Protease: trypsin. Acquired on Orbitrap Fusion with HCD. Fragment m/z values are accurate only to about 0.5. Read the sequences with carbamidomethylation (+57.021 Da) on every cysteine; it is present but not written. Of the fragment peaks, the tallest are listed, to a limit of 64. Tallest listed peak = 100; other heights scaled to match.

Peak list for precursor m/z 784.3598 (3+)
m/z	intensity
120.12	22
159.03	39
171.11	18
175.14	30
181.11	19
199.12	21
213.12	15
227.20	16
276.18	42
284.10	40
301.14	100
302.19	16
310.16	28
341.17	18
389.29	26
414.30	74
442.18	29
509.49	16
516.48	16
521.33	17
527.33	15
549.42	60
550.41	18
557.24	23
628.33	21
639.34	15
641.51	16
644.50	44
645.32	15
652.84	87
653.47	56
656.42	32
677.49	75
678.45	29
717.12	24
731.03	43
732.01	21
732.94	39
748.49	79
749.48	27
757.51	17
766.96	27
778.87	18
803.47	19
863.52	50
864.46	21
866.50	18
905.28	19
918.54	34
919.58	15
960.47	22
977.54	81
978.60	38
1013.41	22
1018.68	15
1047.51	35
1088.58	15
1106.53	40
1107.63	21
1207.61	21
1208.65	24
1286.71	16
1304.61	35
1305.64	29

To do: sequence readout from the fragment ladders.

Charge 3+ and m/z 784.3598 put the neutral mass of the precursor at 2350.058 Da.

y series read C-terminus first; origin at water plus a proton (19.018):
y1 175.14: +156.12 = R
y2 276.18: +101.04 = T
y3 389.29: +113.11 = L/I
y4 549.42: +160.13 = C(+57.02)
y5 677.49: +128.07 = K/Q
y6 748.49: +71.00 = A
y7 863.52: +115.03 = D
y8 977.54: +114.02 = N
y9 1106.53: +128.99 = E
y10 1207.61: +101.08 = T
y11 1304.61: +97.00 = P
From the final y ion to the whole peptide (MH+): 1046.45 = a gap, not read here

Series: b; read from: N-terminus; start: a proton (1.007):
b2 301.14: +300.13 = a gap consistent with H + Y, or N + W
b3 414.30: +113.16 = L/I
b4 527.33: +113.03 = L/I
b5 656.42: +129.09 = E
b6 803.47: +147.05 = F
b7 918.54: +115.07 = D
b8 1047.51: +128.97 = E

From these steps alone: {300.13}LLEFDEPTENDA(K/Q)CLTR. L stands for leucine or isoleucine, which have the same mass.

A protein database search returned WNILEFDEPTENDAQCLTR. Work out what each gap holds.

300.13 = WN (calculated 300.122)
Whole peptide: calculated 2350.054 Da, measured 2350.058.

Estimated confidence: very strong
Labelled peaks: 120.12 is imm F, 159.03 is imm W, 175.14 is y1, 276.18 is y2, 301.14 is b2, 389.29 is y3, 414.30 is b3, 527.33 is b4, 549.42 is y4, 550.41 is y4 iso1, 639.34 is b5-NH3, 652.84 is y11^2, 656.42 is b5, 677.49 is y5, 678.45 is y5 iso1, 748.49 is y6, 749.48 is y6 iso1, 803.47 is b6, 863.52 is y7, 864.46 is y7 iso1, 918.54 is b7, 919.58 is b7 iso1, 960.47 is y8-NH3 or y16-H2O^2, 977.54 is y8, 978.60 is y8 iso1, 1047.51 is b8, 1106.53 is y9, 1107.63 is y9 iso1, 1207.61 is y10, 1304.61 is y11, 1305.64 is y11 iso1